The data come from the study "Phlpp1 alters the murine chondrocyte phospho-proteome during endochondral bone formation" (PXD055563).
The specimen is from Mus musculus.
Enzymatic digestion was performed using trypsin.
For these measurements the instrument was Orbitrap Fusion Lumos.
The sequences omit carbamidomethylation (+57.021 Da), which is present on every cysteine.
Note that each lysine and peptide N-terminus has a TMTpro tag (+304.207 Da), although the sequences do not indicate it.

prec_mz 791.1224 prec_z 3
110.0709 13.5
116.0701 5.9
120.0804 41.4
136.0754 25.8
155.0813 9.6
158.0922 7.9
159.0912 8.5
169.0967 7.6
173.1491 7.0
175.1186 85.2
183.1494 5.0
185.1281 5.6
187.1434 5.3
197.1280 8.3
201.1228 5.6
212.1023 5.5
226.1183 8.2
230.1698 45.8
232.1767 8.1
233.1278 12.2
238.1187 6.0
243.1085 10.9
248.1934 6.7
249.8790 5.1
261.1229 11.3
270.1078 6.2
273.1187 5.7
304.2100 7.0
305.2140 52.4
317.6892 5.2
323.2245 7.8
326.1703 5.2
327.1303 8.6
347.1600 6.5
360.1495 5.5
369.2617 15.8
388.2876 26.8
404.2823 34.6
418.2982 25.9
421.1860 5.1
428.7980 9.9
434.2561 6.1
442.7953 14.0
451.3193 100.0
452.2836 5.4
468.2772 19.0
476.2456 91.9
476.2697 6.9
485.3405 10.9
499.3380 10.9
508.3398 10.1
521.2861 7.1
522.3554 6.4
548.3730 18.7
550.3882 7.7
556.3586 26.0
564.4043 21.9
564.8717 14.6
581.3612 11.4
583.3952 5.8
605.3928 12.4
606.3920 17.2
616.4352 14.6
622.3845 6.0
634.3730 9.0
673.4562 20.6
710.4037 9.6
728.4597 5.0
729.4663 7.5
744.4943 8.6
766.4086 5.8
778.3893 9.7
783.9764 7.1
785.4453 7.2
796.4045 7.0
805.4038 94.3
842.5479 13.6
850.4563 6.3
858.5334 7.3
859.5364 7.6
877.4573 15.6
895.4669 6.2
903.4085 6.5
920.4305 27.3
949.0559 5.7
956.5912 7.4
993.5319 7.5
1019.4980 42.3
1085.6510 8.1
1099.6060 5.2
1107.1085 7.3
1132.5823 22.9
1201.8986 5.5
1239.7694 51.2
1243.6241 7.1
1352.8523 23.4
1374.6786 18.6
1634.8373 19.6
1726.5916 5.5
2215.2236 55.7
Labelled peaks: 175.12 -> y1, 476.25 -> y4, 805.40 -> y7, 920.43 -> y8, 1019.50 -> y9, 1132.58 -> y10, 1374.68 -> y12, 1634.84 -> y14, 369.26 -> b1^2, 442.80 -> b2^2, 499.34 -> b3^2, 556.36 -> b4^2, 1239.77 -> b5, 1352.85 -> b6, 783.98 -> b8^2, 158.09 -> y1-NH3, 273.12 -> y2-NH3, 360.15 -> y3-NH3, 903.41 -> y8-NH3, 1243.62 -> y11-NH3, 785.45 -> prec-NH3^3, 120.08 -> immonium F, 305.21 -> cleaved tag
Proposed peptides:
* KFINQIVDTLDVSDR: secure
Modifications: only the fixed ones | Formula: C93[13C]14H177N23[15N]4O32 | Monoisotopic mass: 2370.3404 Da | Mass error: +2.1 ppm | Explained intensity: 43% | Protein match: Matrilin-1 (Matn1, P51942)